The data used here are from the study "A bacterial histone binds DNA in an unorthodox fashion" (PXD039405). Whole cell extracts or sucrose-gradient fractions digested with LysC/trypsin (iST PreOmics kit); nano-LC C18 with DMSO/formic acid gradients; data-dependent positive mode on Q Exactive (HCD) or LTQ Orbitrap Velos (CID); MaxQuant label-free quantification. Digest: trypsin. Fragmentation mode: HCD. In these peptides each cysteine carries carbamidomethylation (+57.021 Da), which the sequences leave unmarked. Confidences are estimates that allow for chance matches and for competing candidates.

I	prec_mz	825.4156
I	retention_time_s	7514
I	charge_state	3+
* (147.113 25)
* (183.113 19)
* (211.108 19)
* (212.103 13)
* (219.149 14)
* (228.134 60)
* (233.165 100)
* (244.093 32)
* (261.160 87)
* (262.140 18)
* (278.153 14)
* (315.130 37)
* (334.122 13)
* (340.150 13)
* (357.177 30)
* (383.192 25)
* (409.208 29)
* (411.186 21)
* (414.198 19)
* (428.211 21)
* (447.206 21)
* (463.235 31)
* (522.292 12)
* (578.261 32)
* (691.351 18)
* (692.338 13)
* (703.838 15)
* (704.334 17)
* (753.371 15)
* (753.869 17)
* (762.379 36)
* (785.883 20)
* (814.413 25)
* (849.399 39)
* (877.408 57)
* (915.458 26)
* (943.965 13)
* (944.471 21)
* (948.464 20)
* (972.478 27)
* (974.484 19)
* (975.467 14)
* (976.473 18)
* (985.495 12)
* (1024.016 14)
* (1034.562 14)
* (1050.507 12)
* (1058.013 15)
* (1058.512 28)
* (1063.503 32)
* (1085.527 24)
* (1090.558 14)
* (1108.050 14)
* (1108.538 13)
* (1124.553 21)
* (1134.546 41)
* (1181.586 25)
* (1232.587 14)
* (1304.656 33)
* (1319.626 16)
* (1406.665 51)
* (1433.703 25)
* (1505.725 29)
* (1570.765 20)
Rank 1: INEAVYTLHEGIASVDAIDNAMK
Conf.: 99%
PTMs: none | Bonds covered: 17 of 22 | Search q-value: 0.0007 | Protein match: 3-hydroxybutyryl-CoA dehydrogenase (B9G79_09815, A0A1Z3N8R9) | Peptide ends: one end was not made by the enzyme | Residues whose order the peaks leave open: I1-N2, Y6-L8, G11-I12, N20-A21
Fragment assignments:
  147.113 y1
  211.108 b2-NH3
  228.134 b2
  278.153 y2
  315.130 internal NEA
  340.150 b3-NH3
  357.177 b3
  411.186 b4-NH3
  414.198 internal NEAV
  428.211 b4
  463.235 y4
  578.261 y5
  691.351 y6
  762.379 y7
  785.883 y15²⁺
  877.408 y8
  974.484 y18²⁺
  976.473 y9
  1024.016 y19²⁺
  1050.507 y20-H2O²⁺
  1063.503 y10
  1134.546 y11
  1304.656 y13
  1433.703 y14
  1570.765 y15